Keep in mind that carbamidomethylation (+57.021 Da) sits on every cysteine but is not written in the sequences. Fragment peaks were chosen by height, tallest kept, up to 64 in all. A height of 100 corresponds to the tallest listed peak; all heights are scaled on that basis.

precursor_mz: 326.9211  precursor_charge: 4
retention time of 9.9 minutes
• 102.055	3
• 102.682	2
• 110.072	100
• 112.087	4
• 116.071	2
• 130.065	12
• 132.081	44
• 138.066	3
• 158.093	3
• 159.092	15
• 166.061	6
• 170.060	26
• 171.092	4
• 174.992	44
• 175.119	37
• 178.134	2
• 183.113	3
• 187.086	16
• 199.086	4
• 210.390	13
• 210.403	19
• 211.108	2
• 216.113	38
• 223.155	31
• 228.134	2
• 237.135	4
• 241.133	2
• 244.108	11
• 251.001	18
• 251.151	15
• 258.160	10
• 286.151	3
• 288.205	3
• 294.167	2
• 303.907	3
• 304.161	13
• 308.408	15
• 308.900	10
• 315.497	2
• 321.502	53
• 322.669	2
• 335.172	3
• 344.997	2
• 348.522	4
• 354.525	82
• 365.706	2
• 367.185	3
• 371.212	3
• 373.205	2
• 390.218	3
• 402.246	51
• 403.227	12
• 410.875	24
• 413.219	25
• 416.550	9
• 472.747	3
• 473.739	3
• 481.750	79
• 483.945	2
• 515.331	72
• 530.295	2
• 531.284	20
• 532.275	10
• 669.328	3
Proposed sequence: GWVHRHEVER
Conf.: firm
Also possible: none found
Modifications: none; Chemical formula: C57H85N21O15; Monoisotopic mass: 1303.6534 Da; Intensity explained: 52%; Stretches of unproven order: none
Ion assignments:
• 102.055	3 "imm. E"
• 102.682	2 "none"
• 110.072	100 "imm. H"
• 112.087	4 "imm. R-NH3"
• 116.071	2 "none"
• 130.065	12 "none"
• 132.081	44 "none"
• 138.066	3 "none"
• 158.093	3 "y1-NH3"
• 159.092	15 "imm. W"
• 166.061	6 "none"
• 170.060	26 "none"
• 171.092	4 "none"
• 174.992	44 "none"
• 175.119	37 "y1"
• 178.134	2 "none"
• 183.113	3 "none"
• 187.086	16 "none"
• 199.086	4 "none"
• 210.390	13 "none"
• 210.403	19 "none"
• 211.108	2 "none"
• 216.113	38 "a2"
• 223.155	31 "none"
• 228.134	2 "none"
• 237.135	4 "internal VH"
• 241.133	2 "none"
• 244.108	11 "b2"
• 251.001	18 "none"
• 251.151	15 "none"
• 258.160	10 "none"
• 286.151	3 "y2-H2O"
• 288.205	3 "none"
• 294.167	2 "internal HR"
• 303.907	3 "none"
• 304.161	13 "y2"
• 308.408	15 "none"
• 308.900	10 "none"
• 315.497	2 "none"
• 321.502	53 "y7 3+"
• 322.669	2 "none"
• 335.172	3 "y5 2+"
• 344.997	2 "none"
• 348.522	4 "none"
• 354.525	82 "y8 3+"
• 365.706	2 "none"
• 367.185	3 "none"
• 371.212	3 "none"
• 373.205	2 "none"
• 390.218	3 "none"
• 402.246	51 "none"
• 403.227	12 "y3"
• 410.875	24 "none"
• 413.219	25 "y6 2+"
• 416.550	9 "y9 3+"
• 472.747	3 "y7-H2O 2+"
• 473.739	3 "none"
• 481.750	79 "y7 2+"
• 483.945	2 "none"
• 515.331	72 "none"
• 530.295	2 "internal VHRH"
• 531.284	20 "y8 2+"
• 532.275	10 "y4"
• 669.328	3 "y5"

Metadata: The sample material stems from Homo sapiens. U2OS cells expressing lysine-deficient tagged SUMO; SUMO conjugates purified, digested, SUMO-modified peptides enriched and analysed unfractionated and in fractions by nanoLC-MS/MS on a Q Exactive HF. Conditions of this sample: strain: U2OS; material: cells; method: Q Exactive HF. The protease used was trypsin. Note that fragmentation was by HCD.